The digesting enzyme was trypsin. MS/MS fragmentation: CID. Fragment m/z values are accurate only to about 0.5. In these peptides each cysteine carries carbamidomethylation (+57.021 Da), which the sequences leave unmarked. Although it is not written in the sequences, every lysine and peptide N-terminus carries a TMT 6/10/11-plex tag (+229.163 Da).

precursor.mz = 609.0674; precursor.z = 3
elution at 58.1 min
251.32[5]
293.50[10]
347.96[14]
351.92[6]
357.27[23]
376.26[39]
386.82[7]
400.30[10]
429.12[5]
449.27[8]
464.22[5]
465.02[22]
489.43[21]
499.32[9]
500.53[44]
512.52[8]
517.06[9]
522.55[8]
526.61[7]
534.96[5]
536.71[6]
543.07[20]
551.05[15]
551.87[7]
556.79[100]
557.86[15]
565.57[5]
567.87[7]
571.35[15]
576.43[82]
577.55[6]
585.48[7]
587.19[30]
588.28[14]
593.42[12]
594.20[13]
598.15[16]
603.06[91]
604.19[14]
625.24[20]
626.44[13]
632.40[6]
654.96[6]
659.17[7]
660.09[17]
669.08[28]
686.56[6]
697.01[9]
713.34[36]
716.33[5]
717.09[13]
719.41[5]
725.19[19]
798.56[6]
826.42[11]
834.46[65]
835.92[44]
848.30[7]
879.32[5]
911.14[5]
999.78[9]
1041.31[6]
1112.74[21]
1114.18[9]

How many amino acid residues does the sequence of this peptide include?
10 residues in total.

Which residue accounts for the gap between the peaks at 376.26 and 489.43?
The observed gap, 113.17, agrees with the residue mass of leucine or isoleucine (L/I), 113.08.

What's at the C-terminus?
That is lysine (K).

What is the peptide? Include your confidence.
{"KVLEALHSIK": "99%"}

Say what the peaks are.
{"y1+": 376.26, "y2+": 489.43, "y3+": 576.43, "y4+": 713.34, "y4++": 357.27, "y5+": 826.42, "y6++": 449.27, "b2+": 686.56, "b3++": 400.30, "b4++": 465.02, "b5+": 999.78, "b5++": 500.53, "b6+": 1112.74, "b6++": 556.79, "b7++": 625.24, "b8++": 669.08, "b8-H2O++": 660.09, "p-H2O+++": 603.06, "y3+ M+1": 577.55}

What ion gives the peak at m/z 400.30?
m/z 400.30 is b3++: the first 3 residues (KVL), charge 2+.

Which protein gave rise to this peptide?
Carbonic anhydrase 2 (Ca2, P00920, Mus musculus), residues 158 to 167.